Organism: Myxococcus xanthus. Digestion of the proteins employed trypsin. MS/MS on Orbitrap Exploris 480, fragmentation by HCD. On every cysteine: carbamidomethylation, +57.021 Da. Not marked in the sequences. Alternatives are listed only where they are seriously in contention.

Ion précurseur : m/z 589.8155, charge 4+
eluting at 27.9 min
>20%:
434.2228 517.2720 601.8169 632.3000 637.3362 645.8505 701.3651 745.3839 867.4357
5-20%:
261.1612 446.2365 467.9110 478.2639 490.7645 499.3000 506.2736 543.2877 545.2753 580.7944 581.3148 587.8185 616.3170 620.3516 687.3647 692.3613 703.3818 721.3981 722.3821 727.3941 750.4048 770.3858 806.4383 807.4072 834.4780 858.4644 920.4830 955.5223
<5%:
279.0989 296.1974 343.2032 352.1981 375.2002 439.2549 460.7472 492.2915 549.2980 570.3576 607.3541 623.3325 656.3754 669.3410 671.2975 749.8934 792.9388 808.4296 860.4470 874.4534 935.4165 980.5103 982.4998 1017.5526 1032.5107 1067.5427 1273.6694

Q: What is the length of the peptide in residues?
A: 24 amino acid residues.

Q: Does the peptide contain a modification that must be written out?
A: No, none to report.

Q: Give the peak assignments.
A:
| m/z | ion |
|---|---|
| 375.2002 | y3 +EAR |
| 446.2365 | y4 +A |
| 517.2720 | y5 +A |
| 632.3000 | y6 +D |
| 745.3839 | y7 +L |
| 858.4644 | y8 +L |
| 955.5223 | y9 +P |
| 478.2639 | y9++ |
| 874.4534 | b9 |
| 1032.5107 | b11 +GT |
| 545.2753 | b12++ +G |
| 601.8169 | b13++ +L |
| 1273.6694 | b14 +A |
| 637.3362 | b14++ |
| 701.3651 | b15++ +Q |
| 467.9110 | b15+++ |
| 749.8934 | b16++ +P |
| 806.4383 | b17++ +L |
| 920.4830 | b19++ +LD |
| 692.3613 | b15-H2O++ |
| 439.2549 | PLLD internal |

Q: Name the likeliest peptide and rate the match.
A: GLATAVSHHGTGLAQPLLDAAEAR (high, 99%)
Further peaks fit a co-eluting peptide: EVDQAASYALTGAVFAR (3+), giving y4 492.2915, y6 620.3516, y7 721.3981, y8 834.4780, b9 935.4165